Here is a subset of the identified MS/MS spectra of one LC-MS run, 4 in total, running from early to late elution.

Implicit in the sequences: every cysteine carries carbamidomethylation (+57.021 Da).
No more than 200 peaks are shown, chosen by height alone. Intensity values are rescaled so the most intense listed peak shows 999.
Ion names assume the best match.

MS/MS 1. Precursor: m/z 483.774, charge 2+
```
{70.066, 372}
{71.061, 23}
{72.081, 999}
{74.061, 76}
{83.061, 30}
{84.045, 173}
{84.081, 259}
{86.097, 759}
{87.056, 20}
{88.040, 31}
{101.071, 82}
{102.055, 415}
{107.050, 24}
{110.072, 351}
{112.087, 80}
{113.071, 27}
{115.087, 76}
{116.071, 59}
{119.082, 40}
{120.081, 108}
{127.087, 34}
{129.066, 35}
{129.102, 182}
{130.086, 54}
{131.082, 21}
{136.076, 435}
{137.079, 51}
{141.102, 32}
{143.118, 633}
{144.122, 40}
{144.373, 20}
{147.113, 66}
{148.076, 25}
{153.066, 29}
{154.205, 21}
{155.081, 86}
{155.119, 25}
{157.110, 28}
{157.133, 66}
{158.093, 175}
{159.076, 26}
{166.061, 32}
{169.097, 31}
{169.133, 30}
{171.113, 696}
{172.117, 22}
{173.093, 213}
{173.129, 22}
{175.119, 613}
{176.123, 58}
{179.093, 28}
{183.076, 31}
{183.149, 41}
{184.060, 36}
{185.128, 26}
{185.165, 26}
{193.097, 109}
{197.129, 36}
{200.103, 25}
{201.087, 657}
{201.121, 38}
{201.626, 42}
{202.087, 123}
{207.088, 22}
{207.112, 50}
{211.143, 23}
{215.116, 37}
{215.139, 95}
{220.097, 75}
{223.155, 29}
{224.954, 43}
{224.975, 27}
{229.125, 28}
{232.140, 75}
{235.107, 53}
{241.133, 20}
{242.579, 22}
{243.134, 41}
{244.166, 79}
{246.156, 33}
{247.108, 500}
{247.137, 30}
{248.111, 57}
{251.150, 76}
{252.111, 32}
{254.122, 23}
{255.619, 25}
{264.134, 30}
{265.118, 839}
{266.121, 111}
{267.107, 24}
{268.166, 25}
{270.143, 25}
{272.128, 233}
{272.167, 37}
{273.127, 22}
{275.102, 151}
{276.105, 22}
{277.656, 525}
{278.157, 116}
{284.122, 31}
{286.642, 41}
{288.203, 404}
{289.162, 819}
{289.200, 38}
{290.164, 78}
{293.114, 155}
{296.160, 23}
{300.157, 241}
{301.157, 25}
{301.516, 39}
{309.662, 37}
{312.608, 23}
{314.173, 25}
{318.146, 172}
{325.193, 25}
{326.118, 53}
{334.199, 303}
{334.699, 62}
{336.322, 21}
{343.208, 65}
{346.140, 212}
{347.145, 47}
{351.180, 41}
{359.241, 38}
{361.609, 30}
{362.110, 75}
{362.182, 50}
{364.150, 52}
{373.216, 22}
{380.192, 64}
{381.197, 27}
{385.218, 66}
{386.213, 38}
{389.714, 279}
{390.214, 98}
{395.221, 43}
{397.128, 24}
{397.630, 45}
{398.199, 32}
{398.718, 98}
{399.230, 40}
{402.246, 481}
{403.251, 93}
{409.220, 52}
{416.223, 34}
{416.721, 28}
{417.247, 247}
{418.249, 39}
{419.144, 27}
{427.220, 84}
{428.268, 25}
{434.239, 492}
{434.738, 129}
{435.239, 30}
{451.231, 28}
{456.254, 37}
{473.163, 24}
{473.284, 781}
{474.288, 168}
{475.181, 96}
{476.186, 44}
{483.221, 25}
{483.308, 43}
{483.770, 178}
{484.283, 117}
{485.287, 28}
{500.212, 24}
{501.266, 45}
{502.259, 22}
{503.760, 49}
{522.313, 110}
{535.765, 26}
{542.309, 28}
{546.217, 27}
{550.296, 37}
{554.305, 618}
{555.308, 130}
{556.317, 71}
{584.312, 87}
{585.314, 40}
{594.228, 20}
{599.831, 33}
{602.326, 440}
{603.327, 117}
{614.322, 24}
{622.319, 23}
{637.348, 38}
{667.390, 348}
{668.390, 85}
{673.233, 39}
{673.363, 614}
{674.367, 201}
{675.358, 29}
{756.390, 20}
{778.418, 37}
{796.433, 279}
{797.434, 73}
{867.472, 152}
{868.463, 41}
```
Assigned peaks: 72.081 [imm(V)], 84.045 [imm(E-H2O)], 86.097 [imm(L/I)], 102.055 [imm(E)], 110.072 [imm(H)], 112.087 [imm(R-NH3)], 143.118 [a2], 144.122 [a2 isotope], 157.110 [y1-H2O], 158.093 [y1-NH3], 171.113 [b2], 172.117 [b2 isotope], 173.093 [AE-CO internal], 175.119 [y1], 176.123 [y1 isotope], 183.076 [AE-H2O internal], 201.087 [AE internal], 215.139 [EL-CO internal], 223.155 [LH-CO internal], 243.134 [EL internal], 251.150 [LH internal], 267.107 [HE internal], 277.656 [y4 2+], 278.157 [y4 2+ isotope], 288.203 [y2], 296.160 [AEL-H2O internal], 300.157 [b3], 301.157 [b3 isotope], 314.173 [AEL internal], 325.193 [y5-H2O 2+], 334.199 [y5 2+], 334.699 [y5 2+ isotope], 362.182 [ELH-H2O internal], 380.192 [ELH internal], 381.197 [ELH internal isotope], 389.714 [y6-H2O 2+], 390.214 [y6-H2O 2+ isotope], 398.718 [y6 2+], 417.247 [y3], 418.249 [y3 isotope], 434.239 [y7 2+], 434.738 [y7 2+ isotope], 435.239 [y7 2+ 2nd isotope], 451.231 [AELH internal], 483.770 [parent 2+], 550.296 [b5], 554.305 [y4], 555.308 [y4 isotope], 556.317 [y4 2nd isotope], 667.390 [y5], 668.390 [y5 isotope], 778.418 [y6-H2O], 796.433 [y6], 797.434 [y6 isotope], 867.472 [y7]
Ranking:
* VAELHEIR [0.99]
Formula: C42H71N13O13
Probably co-isolated: EYAEAIGGR, charge 2, m/z 483.24; its peaks: 232.140 [y2], 289.162 [y3], 293.114 [b2], 364.150 [b3], 402.246 [y4], 473.284 [y5], 602.326 [y6], 673.363 [y7]

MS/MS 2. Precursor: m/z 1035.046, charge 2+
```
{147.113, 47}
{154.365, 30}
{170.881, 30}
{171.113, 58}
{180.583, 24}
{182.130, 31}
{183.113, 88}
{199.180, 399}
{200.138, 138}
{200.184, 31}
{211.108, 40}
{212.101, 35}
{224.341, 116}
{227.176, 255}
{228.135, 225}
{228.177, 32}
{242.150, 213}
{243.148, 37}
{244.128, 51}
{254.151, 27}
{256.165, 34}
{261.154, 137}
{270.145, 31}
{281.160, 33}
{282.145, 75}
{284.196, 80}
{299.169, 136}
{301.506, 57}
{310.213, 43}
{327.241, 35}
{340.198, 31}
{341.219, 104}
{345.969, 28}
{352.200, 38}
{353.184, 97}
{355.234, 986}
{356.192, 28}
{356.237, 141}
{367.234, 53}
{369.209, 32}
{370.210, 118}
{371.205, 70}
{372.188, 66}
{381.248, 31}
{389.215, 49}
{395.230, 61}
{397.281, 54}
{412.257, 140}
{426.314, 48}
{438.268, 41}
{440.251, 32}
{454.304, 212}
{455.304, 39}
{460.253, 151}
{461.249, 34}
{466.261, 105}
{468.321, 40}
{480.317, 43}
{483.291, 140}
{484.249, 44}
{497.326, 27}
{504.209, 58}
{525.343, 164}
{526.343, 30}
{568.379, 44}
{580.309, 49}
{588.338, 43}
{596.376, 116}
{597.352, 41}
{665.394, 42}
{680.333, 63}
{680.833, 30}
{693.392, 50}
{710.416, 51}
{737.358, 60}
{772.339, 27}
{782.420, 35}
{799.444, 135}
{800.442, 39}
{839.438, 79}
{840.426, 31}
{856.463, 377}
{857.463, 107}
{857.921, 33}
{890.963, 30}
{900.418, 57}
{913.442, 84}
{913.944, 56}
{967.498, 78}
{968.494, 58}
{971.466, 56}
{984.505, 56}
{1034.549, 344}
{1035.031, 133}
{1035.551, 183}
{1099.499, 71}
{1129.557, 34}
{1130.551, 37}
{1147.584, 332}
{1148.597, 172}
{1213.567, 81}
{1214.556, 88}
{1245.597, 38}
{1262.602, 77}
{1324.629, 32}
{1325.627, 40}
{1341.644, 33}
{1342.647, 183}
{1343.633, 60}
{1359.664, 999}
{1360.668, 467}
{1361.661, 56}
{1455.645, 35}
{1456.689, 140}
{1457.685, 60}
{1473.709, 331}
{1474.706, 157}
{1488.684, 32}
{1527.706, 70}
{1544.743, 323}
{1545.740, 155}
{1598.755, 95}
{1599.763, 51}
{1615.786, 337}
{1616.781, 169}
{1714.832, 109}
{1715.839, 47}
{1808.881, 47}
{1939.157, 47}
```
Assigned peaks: 147.113 [y1], 171.113 [VA internal], 199.180 [a2], 200.138 [KA internal], 200.184 [a2 isotope], 212.101 [NP internal], 227.176 [b2], 228.135 [QV internal], 228.177 [b2 isotope], 242.150 [IQ internal], 244.128 [y2-NH3], 261.154 [y2], 299.169 [QVA internal], 327.241 [a3], 340.198 [PNK internal], 341.219 [IQV internal], 355.234 [b3], 356.192 [VAAN internal], 356.237 [b3 isotope], 370.210 [QVAA internal], 371.205 [y3-H2O], 372.188 [y3-NH3], 389.215 [y3], 412.257 [IQVA internal], 454.304 [b4], 455.304 [b4 isotope], 460.253 [y4], 484.249 [y9-NH3 2+], 504.209 [PDYQ internal], 525.343 [b5], 526.343 [b5 isotope], 568.379 [a6], 588.338 [y5], 596.376 [b6], 680.333 [y12 2+], 680.833 [y12 2+ isotope], 693.392 [b7-NH3], 710.416 [b7], 737.358 [y13 2+], 782.420 [y7-NH3], 799.444 [y7], 800.442 [y7 isotope], 839.438 [y8-NH3], 856.463 [y8], 857.463 [y8 isotope], 857.921 [y16 2+], 913.442 [y17-NH3 2+], 913.944 [y17-NH3 2+ isotope], 967.498 [y9-NH3], 968.494 [y9-NH3 isotope], 984.505 [y9], 1130.551 [y10-NH3], 1147.584 [y10], 1148.597 [y10 isotope], 1245.597 [y11-NH3], 1262.602 [y11], 1341.644 [y12-H2O], 1342.647 [y12-NH3], 1359.664 [y12], 1360.668 [y12 isotope], 1361.661 [y12 2nd isotope], 1456.689 [y13-NH3], 1457.685 [y13-NH3 isotope], 1473.709 [y13], 1474.706 [y13 isotope], 1527.706 [y14-NH3], 1544.743 [y14], 1545.740 [y14 isotope], 1598.755 [y15-NH3], 1599.763 [y15-NH3 isotope], 1615.786 [y15], 1616.781 [y15 isotope], 1714.832 [y16], 1715.839 [y16 isotope]
Ranking:
* LIQVAANPDYQGPNKAQNK [0.99]
Formula: C90H145N27O29

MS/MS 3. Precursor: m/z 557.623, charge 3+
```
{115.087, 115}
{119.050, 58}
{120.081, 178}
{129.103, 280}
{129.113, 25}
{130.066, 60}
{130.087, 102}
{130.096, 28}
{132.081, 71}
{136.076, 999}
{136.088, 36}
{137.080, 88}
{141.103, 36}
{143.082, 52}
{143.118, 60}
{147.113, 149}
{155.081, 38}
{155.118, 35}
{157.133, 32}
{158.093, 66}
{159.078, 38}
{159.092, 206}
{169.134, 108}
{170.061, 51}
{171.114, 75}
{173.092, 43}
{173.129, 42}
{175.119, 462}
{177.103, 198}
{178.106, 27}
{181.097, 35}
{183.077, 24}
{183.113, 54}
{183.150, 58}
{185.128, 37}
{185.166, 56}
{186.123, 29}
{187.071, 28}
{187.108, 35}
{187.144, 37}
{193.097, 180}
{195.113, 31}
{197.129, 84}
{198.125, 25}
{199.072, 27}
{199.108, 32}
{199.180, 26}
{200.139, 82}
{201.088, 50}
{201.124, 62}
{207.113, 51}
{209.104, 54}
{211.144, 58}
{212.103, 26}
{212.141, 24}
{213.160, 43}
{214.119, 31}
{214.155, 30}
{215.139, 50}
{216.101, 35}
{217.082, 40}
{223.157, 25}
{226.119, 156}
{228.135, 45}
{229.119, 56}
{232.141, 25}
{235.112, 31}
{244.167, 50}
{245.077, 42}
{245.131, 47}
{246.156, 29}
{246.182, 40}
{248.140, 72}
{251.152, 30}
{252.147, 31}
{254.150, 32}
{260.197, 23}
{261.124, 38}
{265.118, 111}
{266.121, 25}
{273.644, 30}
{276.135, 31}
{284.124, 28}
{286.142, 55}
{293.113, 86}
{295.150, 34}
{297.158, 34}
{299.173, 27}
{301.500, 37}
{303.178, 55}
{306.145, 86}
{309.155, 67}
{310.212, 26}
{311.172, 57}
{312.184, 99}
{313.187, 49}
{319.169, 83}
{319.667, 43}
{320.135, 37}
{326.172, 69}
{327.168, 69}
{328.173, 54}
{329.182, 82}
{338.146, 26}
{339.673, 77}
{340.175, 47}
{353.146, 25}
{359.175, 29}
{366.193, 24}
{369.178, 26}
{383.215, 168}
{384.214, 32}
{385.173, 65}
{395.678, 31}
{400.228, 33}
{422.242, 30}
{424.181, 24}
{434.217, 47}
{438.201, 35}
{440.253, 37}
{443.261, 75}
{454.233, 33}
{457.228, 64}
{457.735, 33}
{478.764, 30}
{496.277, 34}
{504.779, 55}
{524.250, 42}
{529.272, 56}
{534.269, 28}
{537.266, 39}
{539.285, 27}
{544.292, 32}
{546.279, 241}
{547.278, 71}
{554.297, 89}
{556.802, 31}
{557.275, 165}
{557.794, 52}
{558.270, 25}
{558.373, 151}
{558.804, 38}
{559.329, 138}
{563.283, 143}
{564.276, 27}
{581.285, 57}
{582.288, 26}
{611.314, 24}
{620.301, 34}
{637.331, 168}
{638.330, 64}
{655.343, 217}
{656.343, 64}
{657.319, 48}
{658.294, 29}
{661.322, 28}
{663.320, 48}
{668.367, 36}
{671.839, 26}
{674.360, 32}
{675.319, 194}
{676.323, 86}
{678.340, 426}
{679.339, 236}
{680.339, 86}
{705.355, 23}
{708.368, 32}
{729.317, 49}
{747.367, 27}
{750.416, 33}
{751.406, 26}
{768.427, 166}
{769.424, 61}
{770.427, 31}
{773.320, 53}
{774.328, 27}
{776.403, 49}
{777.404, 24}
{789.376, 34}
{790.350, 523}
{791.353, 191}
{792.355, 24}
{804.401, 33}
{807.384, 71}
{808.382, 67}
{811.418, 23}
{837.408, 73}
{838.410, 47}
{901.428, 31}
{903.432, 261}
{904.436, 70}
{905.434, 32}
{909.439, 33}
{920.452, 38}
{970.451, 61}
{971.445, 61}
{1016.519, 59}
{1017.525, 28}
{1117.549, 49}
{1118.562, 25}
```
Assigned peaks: 129.113 [imm(R)], 136.076 [imm(Y)], 137.080 [imm(Y) isotope], 158.093 [y1-NH3], 173.092 [AE-CO internal], 175.119 [y1], 183.077 [AE-H2O internal], 183.113 [b2-NH3], 187.144 [TL-CO internal], 197.129 [TL-H2O internal], 198.125 [PQ-CO internal], 200.139 [b2], 201.088 [AE internal], 201.124 [ID-CO internal], 209.104 [AH internal], 215.139 [TL internal], 217.082 [DE-CO internal], 226.119 [PQ internal], 229.119 [ID internal], 245.077 [DE internal], 265.118 [EY-CO internal], 266.121 [EY-CO internal isotope], 273.644 [y4 2+], 293.113 [EY internal], 295.150 [y2-NH3], 309.155 [PQT-H2O internal], 311.172 [b3-H2O], 319.169 [b6-H2O 2+], 327.168 [PQT internal], 329.182 [b3], 366.193 [y3-NH3], 383.215 [y3], 384.214 [y3 isotope], 395.678 [y6 2+], 440.253 [PQTL internal], 537.266 [b5-NH3], 546.279 [y4], 547.278 [y4 isotope], 554.297 [b5], 637.331 [b6-H2O], 638.330 [b6-H2O isotope], 655.343 [b6], 656.343 [b6 isotope], 657.319 [y5-H2O], 658.294 [y5-NH3], 668.367 [PQTLID internal], 671.839 [y11 2+], 675.319 [y5], 676.323 [y5 isotope], 750.416 [b7-H2O], 751.406 [b7-NH3], 768.427 [b7], 769.424 [b7 isotope], 770.427 [b7 2nd isotope], 773.320 [y6-NH3], 774.328 [y6-NH3 isotope], 790.350 [y6], 791.353 [y6 isotope], 792.355 [y6 2nd isotope], 903.432 [y7], 904.436 [y7 isotope], 905.434 [y7 2nd isotope], 1016.519 [y8], 1017.525 [y8 isotope]
Ranking:
* KAEPQTLIDEYAHR [0.99]
Formula: C73H115N21O24

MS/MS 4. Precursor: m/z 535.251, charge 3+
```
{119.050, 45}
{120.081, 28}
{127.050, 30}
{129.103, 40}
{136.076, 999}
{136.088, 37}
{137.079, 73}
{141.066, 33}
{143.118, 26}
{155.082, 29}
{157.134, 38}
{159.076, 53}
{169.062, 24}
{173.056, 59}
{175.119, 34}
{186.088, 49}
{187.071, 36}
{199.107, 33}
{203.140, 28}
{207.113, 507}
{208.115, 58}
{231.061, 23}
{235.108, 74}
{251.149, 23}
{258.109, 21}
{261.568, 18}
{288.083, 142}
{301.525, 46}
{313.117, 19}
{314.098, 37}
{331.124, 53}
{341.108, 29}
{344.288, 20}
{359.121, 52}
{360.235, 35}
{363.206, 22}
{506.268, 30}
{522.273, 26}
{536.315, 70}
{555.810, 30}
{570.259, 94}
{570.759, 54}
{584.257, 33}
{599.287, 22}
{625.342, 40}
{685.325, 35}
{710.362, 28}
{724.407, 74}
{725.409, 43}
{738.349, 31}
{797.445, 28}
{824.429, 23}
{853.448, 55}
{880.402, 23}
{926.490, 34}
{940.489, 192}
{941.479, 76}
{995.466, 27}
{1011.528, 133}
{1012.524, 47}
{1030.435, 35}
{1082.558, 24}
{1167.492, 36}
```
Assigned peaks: 136.076 [imm(Y)], 137.079 [imm(Y) isotope], 141.066 [AS-H2O internal], 159.076 [AS internal], 173.056 [GD internal], 187.071 [DA internal], 203.140 [y2], 207.113 [a2], 208.115 [a2 isotope], 231.061 [DD internal], 235.108 [b2], 251.149 [HL internal], 258.109 [DAA internal], 288.083 [GDD internal], 359.121 [GDDA internal], 506.268 [y9 2+], 599.287 [y11 2+], 625.342 [y5], 685.325 [y13 2+], 724.407 [y6], 725.409 [y6 isotope], 853.448 [y7], 940.489 [y8], 1011.528 [y9], 1012.524 [y9 isotope], 1082.558 [y10]
Ranking:
* AYGDDAASEVREHLA [0.99]
Formula: C67H102N20O26

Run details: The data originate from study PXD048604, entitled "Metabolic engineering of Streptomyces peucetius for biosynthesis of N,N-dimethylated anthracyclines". This one is from Streptomyces peucetius subsp. caesius. Proteins were digested with trypsin. Instrument and fragmentation method: Q Exactive HF, HCD.